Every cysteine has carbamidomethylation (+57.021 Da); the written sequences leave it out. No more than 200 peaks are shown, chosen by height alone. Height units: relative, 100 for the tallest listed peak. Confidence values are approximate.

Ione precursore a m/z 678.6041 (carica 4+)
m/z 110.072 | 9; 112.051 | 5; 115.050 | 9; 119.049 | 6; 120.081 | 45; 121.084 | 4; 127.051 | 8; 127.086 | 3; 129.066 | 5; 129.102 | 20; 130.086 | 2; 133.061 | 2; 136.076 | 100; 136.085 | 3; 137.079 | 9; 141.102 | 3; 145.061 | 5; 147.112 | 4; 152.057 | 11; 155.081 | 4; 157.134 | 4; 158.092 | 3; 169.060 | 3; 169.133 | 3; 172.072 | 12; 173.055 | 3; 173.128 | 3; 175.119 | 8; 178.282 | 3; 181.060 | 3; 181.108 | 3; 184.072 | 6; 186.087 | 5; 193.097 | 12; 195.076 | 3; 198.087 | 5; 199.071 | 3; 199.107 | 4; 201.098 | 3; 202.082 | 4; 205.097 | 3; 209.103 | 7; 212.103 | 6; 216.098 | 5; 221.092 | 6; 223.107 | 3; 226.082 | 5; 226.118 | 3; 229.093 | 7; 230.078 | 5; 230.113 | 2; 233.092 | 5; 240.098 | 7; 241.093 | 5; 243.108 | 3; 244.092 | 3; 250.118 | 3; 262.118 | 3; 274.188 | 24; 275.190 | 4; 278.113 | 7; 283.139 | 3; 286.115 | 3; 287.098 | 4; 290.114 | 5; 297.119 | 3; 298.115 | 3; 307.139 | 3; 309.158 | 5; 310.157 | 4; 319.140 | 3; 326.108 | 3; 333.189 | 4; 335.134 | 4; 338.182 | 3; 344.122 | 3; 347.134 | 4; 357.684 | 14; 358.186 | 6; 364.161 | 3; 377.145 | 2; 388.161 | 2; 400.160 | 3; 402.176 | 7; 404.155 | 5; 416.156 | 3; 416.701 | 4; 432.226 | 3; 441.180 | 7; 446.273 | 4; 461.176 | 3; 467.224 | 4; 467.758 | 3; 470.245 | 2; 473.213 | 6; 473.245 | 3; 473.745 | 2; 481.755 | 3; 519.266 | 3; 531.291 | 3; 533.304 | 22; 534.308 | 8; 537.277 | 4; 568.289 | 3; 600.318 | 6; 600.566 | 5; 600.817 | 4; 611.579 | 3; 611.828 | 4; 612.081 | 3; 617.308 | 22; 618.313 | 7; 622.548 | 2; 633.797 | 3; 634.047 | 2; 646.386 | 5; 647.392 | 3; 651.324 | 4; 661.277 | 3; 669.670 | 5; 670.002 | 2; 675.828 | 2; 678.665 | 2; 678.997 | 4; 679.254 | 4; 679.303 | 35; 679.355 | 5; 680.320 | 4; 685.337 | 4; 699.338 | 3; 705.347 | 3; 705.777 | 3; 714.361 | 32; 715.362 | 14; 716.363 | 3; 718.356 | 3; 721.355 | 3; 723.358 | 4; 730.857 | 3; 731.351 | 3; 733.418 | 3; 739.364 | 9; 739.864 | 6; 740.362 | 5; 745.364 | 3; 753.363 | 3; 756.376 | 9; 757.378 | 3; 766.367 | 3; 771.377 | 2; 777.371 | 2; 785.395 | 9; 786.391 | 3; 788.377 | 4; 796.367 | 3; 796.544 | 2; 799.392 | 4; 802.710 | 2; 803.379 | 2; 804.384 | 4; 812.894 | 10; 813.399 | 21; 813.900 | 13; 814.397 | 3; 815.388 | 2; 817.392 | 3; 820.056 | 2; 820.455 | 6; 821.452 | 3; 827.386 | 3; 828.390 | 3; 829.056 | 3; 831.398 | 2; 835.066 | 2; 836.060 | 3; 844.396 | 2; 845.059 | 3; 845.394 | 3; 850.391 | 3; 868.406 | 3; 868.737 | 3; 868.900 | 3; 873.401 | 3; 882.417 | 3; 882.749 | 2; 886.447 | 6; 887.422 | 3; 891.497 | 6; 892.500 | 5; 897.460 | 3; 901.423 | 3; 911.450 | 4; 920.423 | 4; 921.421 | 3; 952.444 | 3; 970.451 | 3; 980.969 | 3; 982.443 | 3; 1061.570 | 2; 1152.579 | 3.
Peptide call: TYHAPAQQLTHTQFPVASSISLASR (0.99)
Modifications: none
Calculated mass: 2710.3827 Da
Explained intensity: 27%
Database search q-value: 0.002
Source protein: Msx2-interacting protein (Spen, Q62504)
Position in protein: 3286-3310
Protein's organism: Mus musculus
Neutral mass: 2710.387 Da
Order not shown by the fragments: T1-H3, P5-Q13, P15-V16, A23-S24
Explained peaks:
* 175.12 = y1 +R
* 333.19 = y3 +AS
* 446.27 = y4 +L
* 533.30 = y5 +S
* 646.39 = y6 +I
* 733.42 = y7 +S
* 820.46 = y8 +S
* 891.50 = y9 +A
* 402.18 = b3 +TYH
* 473.21 = b4 +A
* 739.36 = b13²⁺
* 812.89 = b14²⁺ +F
* 158.09 = y1-NH3
* 730.86 = b13-NH3²⁺
* 804.38 = b14-NH3²⁺
* 110.07 = Imm-H
* 120.08 = Imm-F
* 136.08 = Imm-Y
* 121.08 = Imm-F+i
* 137.08 = Imm-Y+i
* 534.31 = y5+i
* 647.39 = y6+i
* 739.86 = b13²⁺+i
* 740.36 = b13²⁺+2i
* 821.45 = y8+i
* 892.50 = y9+i

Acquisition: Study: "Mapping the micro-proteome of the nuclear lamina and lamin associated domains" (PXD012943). Sample origin: Mus musculus. The digesting enzyme was trypsin. Spectra from LTQ Orbitrap, fragmentation method HCD.